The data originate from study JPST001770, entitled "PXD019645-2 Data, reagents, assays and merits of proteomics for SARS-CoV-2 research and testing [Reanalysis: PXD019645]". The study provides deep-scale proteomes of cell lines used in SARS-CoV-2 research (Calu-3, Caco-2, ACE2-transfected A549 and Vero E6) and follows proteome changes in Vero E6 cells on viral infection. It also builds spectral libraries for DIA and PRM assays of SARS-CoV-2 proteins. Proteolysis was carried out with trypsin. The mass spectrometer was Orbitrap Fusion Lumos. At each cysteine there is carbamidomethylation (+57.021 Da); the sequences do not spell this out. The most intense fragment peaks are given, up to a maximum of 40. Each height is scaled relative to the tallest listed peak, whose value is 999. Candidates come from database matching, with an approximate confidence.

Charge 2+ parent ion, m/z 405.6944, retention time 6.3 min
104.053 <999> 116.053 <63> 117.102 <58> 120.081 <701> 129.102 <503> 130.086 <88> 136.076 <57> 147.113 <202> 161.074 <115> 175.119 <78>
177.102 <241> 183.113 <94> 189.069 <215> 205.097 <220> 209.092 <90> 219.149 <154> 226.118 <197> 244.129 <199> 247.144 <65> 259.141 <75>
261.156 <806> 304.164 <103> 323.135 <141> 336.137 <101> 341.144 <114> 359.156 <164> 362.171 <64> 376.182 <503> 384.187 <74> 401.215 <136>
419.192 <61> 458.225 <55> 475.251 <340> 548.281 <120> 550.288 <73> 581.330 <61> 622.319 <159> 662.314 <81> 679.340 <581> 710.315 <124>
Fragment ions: 147.11 -> y1 +K, 261.16 -> y2 +N, 376.18 -> y3 +D, 475.25 -> y4 +V, 622.32 -> y5 +F, 679.34 -> y6 +G, 189.07 -> b2 +MG, 336.14 -> b3 +F, 129.10 -> y1-H2O, 130.09 -> y1-NH3, 244.13 -> y2-NH3, 359.16 -> y3-NH3, 458.23 -> y4-NH3, 662.31 -> y6-NH3, 161.07 -> a2, 177.10 -> internal GF-CO, 205.10 -> internal GF, 219.15 -> internal FV-CO, 247.14 -> internal FV, 304.16 -> internal GFV, 362.17 -> internal FVD, 419.19 -> internal GFVD, 104.05 -> imm M, 120.08 -> imm F
Interpretation: MGFVDNK
Estimated confidence: very strong
Molecular formula: C35H55N9O11S | Explained intensity: 81% | Cleavages seen: 6 of 6 | Observed mass: 809.374 Da | Order taken from the database: none